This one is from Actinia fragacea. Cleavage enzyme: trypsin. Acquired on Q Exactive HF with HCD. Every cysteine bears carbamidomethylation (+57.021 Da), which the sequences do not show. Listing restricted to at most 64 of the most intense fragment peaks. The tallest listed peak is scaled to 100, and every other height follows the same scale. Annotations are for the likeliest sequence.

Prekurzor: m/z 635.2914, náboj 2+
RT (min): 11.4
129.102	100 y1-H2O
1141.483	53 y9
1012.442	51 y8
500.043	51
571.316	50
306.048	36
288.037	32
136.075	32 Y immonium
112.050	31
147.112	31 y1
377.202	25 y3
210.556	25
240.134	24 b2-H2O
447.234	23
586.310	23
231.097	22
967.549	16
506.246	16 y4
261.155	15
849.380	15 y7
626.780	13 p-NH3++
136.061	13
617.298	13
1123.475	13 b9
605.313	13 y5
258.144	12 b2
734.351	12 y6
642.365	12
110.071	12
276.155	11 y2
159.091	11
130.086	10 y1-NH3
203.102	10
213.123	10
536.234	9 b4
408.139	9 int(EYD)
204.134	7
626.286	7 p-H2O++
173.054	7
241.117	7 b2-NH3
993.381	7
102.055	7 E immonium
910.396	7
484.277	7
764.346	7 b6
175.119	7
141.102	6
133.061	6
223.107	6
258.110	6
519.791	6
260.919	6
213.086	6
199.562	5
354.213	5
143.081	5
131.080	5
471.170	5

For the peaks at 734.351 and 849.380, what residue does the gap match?
Spacing 115.029 -> aspartate (D), residue mass 115.027.

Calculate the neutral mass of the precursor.
Applying (m/z − 1.00728) × 2 yields 1268.568 Da.

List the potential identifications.
KEYDEVETEK, 0.99

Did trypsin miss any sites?
Missed cleavages: 1; C-terminal to K1.

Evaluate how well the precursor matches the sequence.
The error is -7.1 ppm, given a calculated m/z of 635.2959.

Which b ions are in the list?
b2, b4, b6 and b9.